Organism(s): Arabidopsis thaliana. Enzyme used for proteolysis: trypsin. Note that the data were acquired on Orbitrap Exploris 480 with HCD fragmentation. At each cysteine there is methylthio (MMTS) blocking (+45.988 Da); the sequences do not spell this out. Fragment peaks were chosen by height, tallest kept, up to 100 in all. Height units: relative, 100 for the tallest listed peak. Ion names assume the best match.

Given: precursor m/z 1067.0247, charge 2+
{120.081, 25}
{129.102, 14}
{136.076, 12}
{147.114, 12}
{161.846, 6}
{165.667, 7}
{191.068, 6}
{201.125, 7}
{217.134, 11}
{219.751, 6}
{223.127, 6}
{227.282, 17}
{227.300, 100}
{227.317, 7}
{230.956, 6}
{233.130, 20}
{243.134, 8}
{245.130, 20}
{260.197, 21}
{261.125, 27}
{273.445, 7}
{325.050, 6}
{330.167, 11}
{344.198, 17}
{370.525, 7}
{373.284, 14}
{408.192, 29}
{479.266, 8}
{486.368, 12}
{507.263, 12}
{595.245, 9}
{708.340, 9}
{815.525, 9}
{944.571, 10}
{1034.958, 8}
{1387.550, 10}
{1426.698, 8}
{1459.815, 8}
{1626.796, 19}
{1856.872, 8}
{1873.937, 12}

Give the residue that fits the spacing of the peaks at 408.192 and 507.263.
Delta = 99.071; match: valine (V) (residue mass 99.068).

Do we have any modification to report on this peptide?
None to report.

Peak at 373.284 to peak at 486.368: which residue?
The gap amounts to 113.084; the matching residue is leucine or isoleucine (L/I) at residue mass 113.084.

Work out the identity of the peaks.
y1+ +K 147.11
y2+ +L 260.20
y3+ +I 373.28
y4+ +I 486.37
y7+ +SLE 815.53
y8+ +E 944.57
y14+ 1626.80
b2+ +YP 261.13
b3+ +F 408.19
b4+ +V 507.26
b6+ +NS 708.34
y1-H2O+ 129.10
b12-H2O+ 1387.55
a2+ 233.13
a4+ 479.27
SL internal 201.13
PF-CO internal 217.13
LE internal 243.13
PF internal 245.13
ESL internal 330.17
PFV internal 344.20
imm. F 120.08
imm. Y 136.08

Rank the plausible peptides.
YPFVNSCFNAESLEIILK
Match probability: 0.99

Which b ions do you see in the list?
b2, b3, b4 and b6.